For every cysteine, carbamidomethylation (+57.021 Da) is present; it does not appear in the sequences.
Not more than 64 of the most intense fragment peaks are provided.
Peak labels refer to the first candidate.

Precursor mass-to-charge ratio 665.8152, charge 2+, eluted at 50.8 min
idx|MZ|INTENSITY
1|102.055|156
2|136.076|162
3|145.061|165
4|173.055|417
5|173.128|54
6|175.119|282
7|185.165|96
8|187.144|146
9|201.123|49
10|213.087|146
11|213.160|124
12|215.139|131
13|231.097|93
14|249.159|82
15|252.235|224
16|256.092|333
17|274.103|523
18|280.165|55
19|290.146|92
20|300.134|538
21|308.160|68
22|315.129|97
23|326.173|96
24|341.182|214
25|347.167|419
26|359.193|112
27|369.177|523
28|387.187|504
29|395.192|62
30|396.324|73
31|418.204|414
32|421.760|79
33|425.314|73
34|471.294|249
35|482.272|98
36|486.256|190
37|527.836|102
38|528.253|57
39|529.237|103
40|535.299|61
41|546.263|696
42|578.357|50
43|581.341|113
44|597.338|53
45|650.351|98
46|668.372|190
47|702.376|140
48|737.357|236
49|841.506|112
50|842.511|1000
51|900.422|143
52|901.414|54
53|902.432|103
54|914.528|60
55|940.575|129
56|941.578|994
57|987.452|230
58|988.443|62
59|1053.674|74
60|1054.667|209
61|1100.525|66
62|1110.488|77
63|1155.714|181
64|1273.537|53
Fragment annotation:
| m/z | ion |
|---|---|
| 175.119 | y1 |
| 535.299 | y4 |
| 737.357 | y6 |
| 900.422 | y7 |
| 987.452 | y8 |
| 231.097 | b2 |
| 213.087 | b2-H2O |
| 326.173 | b3-H2O |
| 102.055 | a1 |
| 136.076 | Imm-Y |
Rank 1: ETLSYSDFVNR (0.99)
Theoretical neutral mass: 1329.6201 Da; Error: -3.2 ppm; Share of listed intensity explained: 13%; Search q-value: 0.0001; Protein match: ATP-dependent zinc metalloprotease FtsH 3 (ftsH3, P72991); Organism: Synechocystis sp.; Observed mass: 1329.616 Da

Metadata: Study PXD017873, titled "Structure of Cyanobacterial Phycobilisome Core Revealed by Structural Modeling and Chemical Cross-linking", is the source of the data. Species sampled: Synechocystis sp. PCC 6803 substr. GT-S. Cleaved with trypsin. Data acquired on Q Exactive HF.